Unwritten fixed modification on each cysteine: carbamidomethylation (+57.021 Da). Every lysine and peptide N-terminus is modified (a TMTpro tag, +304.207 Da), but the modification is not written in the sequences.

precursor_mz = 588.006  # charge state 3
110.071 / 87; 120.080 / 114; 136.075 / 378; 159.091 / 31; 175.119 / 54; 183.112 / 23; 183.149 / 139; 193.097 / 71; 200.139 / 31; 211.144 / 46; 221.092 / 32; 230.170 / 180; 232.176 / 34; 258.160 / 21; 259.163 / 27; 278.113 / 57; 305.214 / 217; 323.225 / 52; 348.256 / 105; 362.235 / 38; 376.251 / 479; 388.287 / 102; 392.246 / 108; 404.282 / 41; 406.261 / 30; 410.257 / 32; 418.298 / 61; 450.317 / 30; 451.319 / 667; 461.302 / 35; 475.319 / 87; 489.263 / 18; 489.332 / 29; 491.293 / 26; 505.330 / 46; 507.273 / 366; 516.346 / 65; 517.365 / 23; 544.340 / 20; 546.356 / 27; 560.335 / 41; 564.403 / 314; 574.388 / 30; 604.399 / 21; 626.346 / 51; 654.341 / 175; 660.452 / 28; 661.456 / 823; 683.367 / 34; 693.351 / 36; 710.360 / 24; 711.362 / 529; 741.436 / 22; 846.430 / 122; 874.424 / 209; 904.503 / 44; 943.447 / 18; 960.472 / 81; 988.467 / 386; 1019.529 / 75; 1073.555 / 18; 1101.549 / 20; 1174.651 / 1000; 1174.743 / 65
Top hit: SN[Deamidated]FGYNIPLK
Confidence: very strong
Elemental formula: C70[13C]14H130N14[15N]4O22
Monoisotopic mass: 1760.9958 Da
Share of listed intensity explained: 61%
Cleavages seen: 9 of 9
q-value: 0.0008
Protein: Proteasome subunit alpha type-3 (Psma3, O70435)
Position in protein: 101-110
Order not shown by the fragments: none
Peaks accounted for:
y1+	451.319
y2+	564.403
y3+	661.456
b1+	392.246
b2+	507.273
b3+	654.341
b4+	711.362
b5+	874.424
b6+	988.467
b7+	1101.549
b2-H2O+	489.263
b4-H2O+	693.351
a3+	626.346
a4+	683.367
a5+	846.430
a6+	960.472
a7+	1073.555
internal IP-CO	183.149
internal GY-CO	193.097
internal IP	211.144
internal GY	221.092
internal YN	278.113
immonium F	120.080
immonium Y	136.075
intact tag	305.214

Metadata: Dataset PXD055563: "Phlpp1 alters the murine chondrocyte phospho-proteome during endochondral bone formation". Source species: Mus musculus. Recorded for this sample: material: chondrocytes; extract: total protein (unenriched); fraction: 11. The enzyme used for digestion was trypsin. The peptides were measured on Orbitrap Fusion Lumos.